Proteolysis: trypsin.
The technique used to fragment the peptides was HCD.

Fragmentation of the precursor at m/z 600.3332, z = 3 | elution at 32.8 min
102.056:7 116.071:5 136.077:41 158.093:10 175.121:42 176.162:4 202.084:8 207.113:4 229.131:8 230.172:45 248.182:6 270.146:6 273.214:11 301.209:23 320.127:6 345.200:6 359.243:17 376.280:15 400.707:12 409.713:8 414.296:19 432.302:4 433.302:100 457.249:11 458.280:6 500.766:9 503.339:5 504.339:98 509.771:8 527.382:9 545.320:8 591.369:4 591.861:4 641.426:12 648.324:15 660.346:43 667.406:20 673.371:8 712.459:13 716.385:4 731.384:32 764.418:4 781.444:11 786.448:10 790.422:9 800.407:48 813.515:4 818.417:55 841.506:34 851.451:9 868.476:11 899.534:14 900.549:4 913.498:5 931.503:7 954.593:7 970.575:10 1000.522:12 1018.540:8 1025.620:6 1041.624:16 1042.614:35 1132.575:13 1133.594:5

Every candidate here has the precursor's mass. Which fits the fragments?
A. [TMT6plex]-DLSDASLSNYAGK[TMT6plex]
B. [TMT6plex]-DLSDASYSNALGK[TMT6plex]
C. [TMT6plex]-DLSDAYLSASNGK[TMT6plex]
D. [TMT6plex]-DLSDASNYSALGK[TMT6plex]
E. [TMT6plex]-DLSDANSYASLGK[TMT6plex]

[TMT6plex]-DLSDASLSNYAGK[TMT6plex], labeled A. Matched b and y ions: 15 for A, 8 for B, 7 for C, 8 for D and 7 for E.

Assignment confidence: 99%
Peak annotations: 376.28 -> y1, 433.30 -> y2, 504.34 -> y3, 667.41 -> y4, 781.44 -> y5, 868.48 -> y6, 345.20 -> b1, 458.28 -> b2, 545.32 -> b3, 660.35 -> b4, 731.38 -> b5, 818.42 -> b6, 931.50 -> b7, 1018.54 -> b8, 1132.58 -> b9, 764.42 -> y5-17, 851.45 -> y6-17, 800.41 -> b6-18, 913.50 -> b7-18, 1000.52 -> b8-18, 790.42 -> a6, 202.08 -> internal-SN, 136.08 -> Y immonium, 230.17 -> tag ion